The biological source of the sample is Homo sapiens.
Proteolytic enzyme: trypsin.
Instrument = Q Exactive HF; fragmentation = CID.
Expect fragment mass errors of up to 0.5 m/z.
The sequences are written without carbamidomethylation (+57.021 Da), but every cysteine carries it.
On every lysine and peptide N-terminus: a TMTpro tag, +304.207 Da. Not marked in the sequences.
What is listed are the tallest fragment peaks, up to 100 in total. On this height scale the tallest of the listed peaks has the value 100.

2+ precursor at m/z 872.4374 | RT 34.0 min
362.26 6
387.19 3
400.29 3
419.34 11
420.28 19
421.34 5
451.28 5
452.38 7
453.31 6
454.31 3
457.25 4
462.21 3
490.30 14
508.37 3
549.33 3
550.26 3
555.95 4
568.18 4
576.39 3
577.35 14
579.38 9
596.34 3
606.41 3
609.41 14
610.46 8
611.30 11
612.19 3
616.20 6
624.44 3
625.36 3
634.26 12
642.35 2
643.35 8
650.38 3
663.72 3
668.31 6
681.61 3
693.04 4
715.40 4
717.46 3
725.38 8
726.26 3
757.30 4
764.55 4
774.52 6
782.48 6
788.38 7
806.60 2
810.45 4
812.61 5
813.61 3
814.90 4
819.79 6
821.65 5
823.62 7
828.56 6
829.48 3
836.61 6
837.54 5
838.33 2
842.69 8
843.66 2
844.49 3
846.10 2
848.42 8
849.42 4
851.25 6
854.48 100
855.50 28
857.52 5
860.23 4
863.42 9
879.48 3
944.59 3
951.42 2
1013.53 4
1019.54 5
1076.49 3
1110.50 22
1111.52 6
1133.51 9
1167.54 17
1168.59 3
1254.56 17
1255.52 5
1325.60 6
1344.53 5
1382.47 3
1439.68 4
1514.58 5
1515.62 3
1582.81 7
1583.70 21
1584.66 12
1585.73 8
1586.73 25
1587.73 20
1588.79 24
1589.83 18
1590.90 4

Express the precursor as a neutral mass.
Result 1742.860 Da; calc: (m/z − 1.00728) × 2.

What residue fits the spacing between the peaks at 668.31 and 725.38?
That is a gap of 57.07, so it matches glycine (G) (residue mass 57.02).

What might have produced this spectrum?
GGASGPGSGSGGPGGPAGR
Estimated confidence: very high, 99%

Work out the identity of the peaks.
362.26: b1 | 400.29: y4 | 419.34: b2 | 457.25: y5 | 462.21: a3 | 490.30: b3 | 549.33: a4 | 577.35: b4 | 606.41: a5 | 611.30: y7 | 612.19: y7 isotope | 634.26: b5 | 650.38: y8-H2O | 668.31: y8 | 725.38: y9 | 726.26: y9 isotope | 788.38: b7 | 857.52: b8-H2O | 863.42: p-H2O++ | 1013.53: y13 | 1019.54: b10 | 1076.49: b11 | 1110.50: y14 | 1111.52: y14 isotope | 1133.51: b12 | 1167.54: y15 | 1168.59: y15 isotope | 1254.56: y16 | 1255.52: y16 isotope | 1325.60: y17 | 1344.53: b15

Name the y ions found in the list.
y4, y5, y7, y8, y9, y13, y14, y15, y16 and y17.